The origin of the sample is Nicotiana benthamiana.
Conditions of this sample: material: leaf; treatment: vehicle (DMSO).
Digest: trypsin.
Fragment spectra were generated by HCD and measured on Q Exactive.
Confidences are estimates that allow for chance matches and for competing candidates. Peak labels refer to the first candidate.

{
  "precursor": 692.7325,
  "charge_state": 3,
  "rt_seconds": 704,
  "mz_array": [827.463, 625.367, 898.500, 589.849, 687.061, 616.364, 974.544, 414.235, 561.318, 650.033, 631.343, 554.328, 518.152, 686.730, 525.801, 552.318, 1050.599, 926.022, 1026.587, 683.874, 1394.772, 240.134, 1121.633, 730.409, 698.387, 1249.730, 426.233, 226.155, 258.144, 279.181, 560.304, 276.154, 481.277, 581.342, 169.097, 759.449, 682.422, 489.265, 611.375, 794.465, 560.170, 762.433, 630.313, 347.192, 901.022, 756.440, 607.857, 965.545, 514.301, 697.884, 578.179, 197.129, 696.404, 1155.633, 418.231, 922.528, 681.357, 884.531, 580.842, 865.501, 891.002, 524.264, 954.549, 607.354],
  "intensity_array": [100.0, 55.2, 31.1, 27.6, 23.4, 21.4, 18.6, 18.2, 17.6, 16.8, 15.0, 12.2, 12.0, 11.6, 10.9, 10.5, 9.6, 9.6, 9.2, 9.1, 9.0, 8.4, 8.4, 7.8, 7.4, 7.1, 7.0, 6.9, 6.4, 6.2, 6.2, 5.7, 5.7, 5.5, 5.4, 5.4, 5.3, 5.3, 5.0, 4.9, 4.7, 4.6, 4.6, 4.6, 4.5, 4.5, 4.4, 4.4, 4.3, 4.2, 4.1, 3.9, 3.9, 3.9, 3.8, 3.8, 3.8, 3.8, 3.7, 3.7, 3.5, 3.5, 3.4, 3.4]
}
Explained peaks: nothing assigned
Candidates, best first: none found